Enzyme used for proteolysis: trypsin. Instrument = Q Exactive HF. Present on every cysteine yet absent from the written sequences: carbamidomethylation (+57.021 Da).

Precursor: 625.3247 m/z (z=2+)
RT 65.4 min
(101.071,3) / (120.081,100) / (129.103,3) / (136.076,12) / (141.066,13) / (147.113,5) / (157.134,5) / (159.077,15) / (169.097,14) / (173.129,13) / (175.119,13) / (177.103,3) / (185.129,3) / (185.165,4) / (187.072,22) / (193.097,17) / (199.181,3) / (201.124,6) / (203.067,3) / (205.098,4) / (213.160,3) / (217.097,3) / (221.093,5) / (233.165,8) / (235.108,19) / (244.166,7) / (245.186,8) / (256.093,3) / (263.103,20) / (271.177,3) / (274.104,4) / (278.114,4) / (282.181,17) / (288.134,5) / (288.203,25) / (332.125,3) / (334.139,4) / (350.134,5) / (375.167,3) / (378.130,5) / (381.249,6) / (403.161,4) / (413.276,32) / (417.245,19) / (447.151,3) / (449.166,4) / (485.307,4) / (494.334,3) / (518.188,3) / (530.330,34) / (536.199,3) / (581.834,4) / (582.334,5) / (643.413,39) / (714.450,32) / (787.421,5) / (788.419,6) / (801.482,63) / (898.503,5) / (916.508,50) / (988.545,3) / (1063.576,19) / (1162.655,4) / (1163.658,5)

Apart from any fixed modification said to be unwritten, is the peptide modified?
No, nothing to report.

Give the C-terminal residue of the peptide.
R, arginine.

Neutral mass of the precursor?
1248.635 Da, obtained as 2 × (m/z − 1.00728).

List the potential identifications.
ADFDSALLELR - 99%

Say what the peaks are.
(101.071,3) unassigned / (120.081,100) imm(F) / (129.103,3) unassigned / (136.076,12) unassigned / (141.066,13) unassigned / (147.113,5) unassigned / (157.134,5) internal AL-CO / (159.077,15) a_2 / (169.097,14) unassigned / (173.129,13) unassigned / (175.119,13) y_1 / (177.103,3) unassigned / (185.129,3) internal AL / (185.165,4) unassigned / (187.072,22) b_2 / (193.097,17) unassigned / (199.181,3) unassigned / (201.124,6) unassigned / (203.067,3) internal DS / (205.098,4) unassigned / (213.160,3) unassigned / (217.097,3) unassigned / (221.093,5) unassigned / (233.165,8) unassigned / (235.108,19) internal DF-CO / (244.166,7) unassigned / (245.186,8) unassigned / (256.093,3) internal DSA-H2O / (263.103,20) internal DF / (271.177,3) y_2-NH3 / (274.104,4) internal DSA / (278.114,4) unassigned / (282.181,17) unassigned / (288.134,5) unassigned / (288.203,25) y_2 / (332.125,3) internal FDS-H2O / (334.139,4) b_3 / (350.134,5) internal FDS / (375.167,3) unassigned / (378.130,5) internal DFD / (381.249,6) unassigned / (403.161,4) unassigned / (413.276,32) unassigned / (417.245,19) y_3 / (447.151,3) unassigned / (449.166,4) b_4 / (485.307,4) unassigned / (494.334,3) unassigned / (518.188,3) b_5-H2O / (530.330,34) y_4 / (536.199,3) b_5 / (581.834,4) unassigned / (582.334,5) unassigned / (643.413,39) y_5 / (714.450,32) y_6 / (787.421,5) unassigned / (788.419,6) unassigned / (801.482,63) y_7 / (898.503,5) y_8-H2O / (916.508,50) y_8 / (988.545,3) unassigned / (1063.576,19) y_9 / (1162.655,4) unassigned / (1163.658,5) unassigned

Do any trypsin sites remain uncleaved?
It has none.

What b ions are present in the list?
b2, b3, b4 and b5.